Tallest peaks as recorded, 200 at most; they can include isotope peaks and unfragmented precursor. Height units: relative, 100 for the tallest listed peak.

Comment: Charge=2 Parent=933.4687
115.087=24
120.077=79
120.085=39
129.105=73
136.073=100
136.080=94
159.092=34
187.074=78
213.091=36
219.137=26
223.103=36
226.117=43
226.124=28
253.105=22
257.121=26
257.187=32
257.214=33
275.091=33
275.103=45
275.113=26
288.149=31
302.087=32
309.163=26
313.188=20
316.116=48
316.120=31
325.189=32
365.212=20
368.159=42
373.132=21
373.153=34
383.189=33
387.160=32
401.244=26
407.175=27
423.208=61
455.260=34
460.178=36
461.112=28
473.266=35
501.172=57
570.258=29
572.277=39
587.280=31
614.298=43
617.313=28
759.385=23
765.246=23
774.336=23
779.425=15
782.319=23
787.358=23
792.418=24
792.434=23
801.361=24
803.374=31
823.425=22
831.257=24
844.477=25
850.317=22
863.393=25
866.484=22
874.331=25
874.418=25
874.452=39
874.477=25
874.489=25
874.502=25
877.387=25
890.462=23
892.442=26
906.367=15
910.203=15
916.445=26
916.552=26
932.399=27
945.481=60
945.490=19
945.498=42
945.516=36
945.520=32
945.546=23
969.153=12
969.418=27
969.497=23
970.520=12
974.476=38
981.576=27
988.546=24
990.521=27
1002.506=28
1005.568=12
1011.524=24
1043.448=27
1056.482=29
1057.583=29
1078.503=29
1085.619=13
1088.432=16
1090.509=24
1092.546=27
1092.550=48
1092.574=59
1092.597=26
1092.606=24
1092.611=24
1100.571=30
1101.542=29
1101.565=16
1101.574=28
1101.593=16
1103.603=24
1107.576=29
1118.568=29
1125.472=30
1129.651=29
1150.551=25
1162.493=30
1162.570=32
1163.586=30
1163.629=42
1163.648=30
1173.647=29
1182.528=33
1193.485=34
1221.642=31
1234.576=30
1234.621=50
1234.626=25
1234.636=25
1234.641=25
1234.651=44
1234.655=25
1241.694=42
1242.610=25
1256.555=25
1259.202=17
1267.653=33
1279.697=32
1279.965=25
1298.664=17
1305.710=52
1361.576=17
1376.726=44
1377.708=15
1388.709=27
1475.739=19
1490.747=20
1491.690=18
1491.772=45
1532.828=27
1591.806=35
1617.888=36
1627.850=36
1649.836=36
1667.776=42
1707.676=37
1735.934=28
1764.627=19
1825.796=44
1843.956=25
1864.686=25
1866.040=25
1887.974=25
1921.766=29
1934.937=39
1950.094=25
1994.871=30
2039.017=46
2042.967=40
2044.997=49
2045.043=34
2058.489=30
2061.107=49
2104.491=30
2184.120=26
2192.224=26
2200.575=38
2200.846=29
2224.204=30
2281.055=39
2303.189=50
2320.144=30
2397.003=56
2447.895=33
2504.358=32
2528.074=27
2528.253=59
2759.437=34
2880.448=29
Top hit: TWSDAAAAFAGLSREEAL (good)
PTMs: none; Formula: C82H124N22O28; Theoretical neutral mass: 1864.8955 Da; Error: +14.6 ppm; Backbone bonds with an ion: 10 of 17; Precursor neutral mass: 1864.923 Da
Fragment assignments: imm. W (159.092), y9++ (473.266), y5+ (617.313), b15-NH3++ (759.385), b8+ (774.336), y17-NH3++ (874.418), y8+ (874.452), y9+ (945.498), b10-H2O+ (974.476), y10+ (1092.574), b12+ (1162.570), b12+ isotope (1163.586), y11+ (1163.629), y12+ (1234.651), y13+ (1305.710), y14+ (1376.726), y14+ isotope (1377.708), b14-NH3+ (1388.709), y15+ (1491.772)

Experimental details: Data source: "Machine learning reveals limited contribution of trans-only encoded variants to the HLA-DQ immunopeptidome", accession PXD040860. Material from Homo sapiens was analysed. The peptides were not produced by a protease digestion step. The instrument was TripleTOF 5600.